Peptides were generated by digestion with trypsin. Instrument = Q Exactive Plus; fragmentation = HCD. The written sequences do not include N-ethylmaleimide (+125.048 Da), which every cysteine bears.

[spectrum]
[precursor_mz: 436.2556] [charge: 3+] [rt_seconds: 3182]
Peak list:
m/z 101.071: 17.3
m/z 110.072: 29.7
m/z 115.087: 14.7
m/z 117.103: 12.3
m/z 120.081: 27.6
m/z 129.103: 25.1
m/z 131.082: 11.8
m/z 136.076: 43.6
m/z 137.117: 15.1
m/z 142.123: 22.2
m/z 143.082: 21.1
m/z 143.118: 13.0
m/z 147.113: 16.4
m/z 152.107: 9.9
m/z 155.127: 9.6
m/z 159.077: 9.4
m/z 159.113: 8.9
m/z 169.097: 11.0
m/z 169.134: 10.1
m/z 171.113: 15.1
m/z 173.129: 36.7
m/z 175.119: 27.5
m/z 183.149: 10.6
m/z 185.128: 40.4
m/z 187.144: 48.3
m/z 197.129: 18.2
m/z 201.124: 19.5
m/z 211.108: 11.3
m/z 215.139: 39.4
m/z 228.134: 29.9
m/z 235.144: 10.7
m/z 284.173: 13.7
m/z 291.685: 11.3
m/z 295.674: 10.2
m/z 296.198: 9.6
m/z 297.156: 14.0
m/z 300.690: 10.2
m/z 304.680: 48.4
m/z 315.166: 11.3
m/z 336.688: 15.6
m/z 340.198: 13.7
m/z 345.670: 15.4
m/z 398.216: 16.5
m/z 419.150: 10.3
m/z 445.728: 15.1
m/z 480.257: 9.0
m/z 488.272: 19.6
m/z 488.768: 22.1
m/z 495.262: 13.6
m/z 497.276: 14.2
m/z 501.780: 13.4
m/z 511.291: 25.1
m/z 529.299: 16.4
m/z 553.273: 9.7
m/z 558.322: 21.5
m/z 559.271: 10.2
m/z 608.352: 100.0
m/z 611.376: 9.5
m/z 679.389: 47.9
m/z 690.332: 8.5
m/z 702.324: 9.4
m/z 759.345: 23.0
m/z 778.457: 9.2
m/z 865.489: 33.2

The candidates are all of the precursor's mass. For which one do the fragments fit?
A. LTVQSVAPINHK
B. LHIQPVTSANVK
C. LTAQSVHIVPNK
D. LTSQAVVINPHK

A (LTVQSVAPINHK).

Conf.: 99%
Fragment annotation: immonium Q (101.071) | immonium H (110.072) | y1-H2O (129.103) | int. VA-CO (143.118) | y1 (147.113) | int. AP (169.097) | int. VA (171.113) | int. TV-CO (173.129) | a2 (187.144) | b2-H2O (197.129) | int. TV (201.124) | b2 (215.139) | int. VQ (228.134) | y2 (284.173) | b3-H2O (296.198) | int. VQS-H2O (297.156) | y5++ (304.680) | int. VQS (315.166) | y6++ (340.198) | y3 (398.216) | y9-H2O++ (488.272) | y9-NH3++ (488.768) | y9++ (497.276) | b5 (529.299) | y5 (608.352) | y6 (679.389) | y7 (778.457) | y8 (865.489)